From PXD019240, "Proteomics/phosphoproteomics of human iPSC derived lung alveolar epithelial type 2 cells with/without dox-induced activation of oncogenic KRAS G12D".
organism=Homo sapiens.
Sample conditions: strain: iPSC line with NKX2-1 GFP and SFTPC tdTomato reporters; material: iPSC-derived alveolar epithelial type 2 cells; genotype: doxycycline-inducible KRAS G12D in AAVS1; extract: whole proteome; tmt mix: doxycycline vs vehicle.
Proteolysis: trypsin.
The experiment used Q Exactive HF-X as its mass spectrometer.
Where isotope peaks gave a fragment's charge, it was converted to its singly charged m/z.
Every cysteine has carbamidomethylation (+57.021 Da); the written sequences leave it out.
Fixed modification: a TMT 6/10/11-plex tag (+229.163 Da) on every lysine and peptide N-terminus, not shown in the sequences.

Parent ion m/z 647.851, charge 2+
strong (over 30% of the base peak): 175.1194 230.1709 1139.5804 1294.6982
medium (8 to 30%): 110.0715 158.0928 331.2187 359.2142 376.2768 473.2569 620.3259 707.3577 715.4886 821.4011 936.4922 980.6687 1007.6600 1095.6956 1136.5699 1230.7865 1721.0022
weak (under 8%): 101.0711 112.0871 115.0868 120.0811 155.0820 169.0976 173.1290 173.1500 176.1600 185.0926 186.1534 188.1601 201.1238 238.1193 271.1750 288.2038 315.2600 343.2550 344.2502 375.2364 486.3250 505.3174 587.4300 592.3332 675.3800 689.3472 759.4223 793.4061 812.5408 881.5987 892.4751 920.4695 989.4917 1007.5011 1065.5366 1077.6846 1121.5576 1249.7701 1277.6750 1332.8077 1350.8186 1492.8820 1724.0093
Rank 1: ENFSNVSLR
Conf.: 0.99
Mods: only the fixed ones; Formula: C53[13C]4H92N15[15N]O18; Calculated mass: 1293.6880 Da; Share of listed intensity explained: 54%; Source protein: Supervillin (SVIL, O95425); Location: 1416-1424; Protein's organism: Homo sapiens; Observed mass: 1293.687 Da
Fragment ions: y1 (175.1194), y2 (288.2038), y3 (375.2364), y6 (675.3800), y8 (936.4922), b1 (359.2142), b2 (473.2569), b3 (620.3259), b4 (707.3577), b5 (821.4011), b6 (920.4695), b7 (1007.5011), y1-NH3 (158.0928), y2-NH3 (271.1750), b4-H2O (689.3472), b7-H2O (989.4917), a1 (331.2187), a3 (592.3332), a5 (793.4061), a6 (892.4751), p (1294.6982), immonium R-NH3 (112.0871), immonium F (120.0811), cleaved tag (230.1709)